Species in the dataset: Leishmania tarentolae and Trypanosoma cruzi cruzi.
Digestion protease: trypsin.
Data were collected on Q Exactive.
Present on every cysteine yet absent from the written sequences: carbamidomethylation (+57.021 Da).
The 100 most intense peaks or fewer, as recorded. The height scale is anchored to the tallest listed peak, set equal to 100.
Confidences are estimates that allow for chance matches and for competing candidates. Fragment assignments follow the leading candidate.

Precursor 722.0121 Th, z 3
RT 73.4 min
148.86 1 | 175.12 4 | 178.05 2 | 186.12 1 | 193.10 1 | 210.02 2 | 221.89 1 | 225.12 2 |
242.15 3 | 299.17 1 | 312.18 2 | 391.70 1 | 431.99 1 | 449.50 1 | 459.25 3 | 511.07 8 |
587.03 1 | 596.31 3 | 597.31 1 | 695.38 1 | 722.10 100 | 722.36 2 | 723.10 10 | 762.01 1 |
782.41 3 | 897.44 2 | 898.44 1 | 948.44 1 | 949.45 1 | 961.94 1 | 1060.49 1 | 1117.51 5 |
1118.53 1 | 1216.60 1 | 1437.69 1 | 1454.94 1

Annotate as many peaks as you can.
175.12: y1 +R
312.18: y2 +H
459.25: y3 +F
596.31: y4 +H
695.38: y5 +V
782.41: y6 +S
391.70: y6²⁺
897.44: y7 +D
1117.51: y9 +GY
961.94: y17²⁺
242.15: b2 +IQ
299.17: b3 +G
948.44: b9
225.12: b2-NH3
186.12: int(GK)
597.31: y4+i
898.44: y7+i
949.45: b9+i

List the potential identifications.
IQGKADDGYVGYDSVHFHR
Chance of being right: 0.99

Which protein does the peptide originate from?
Uncharacterized protein (LtaPh_2211700, A0A640KGL0, Leishmania tarentolae), residues 127 to 145.

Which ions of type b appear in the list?
b2, b3 and b9.

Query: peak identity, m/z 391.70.
m/z 391.70 is assigned as y6²⁺, that is, the last 6 residues (SVHFHR), charge 2+.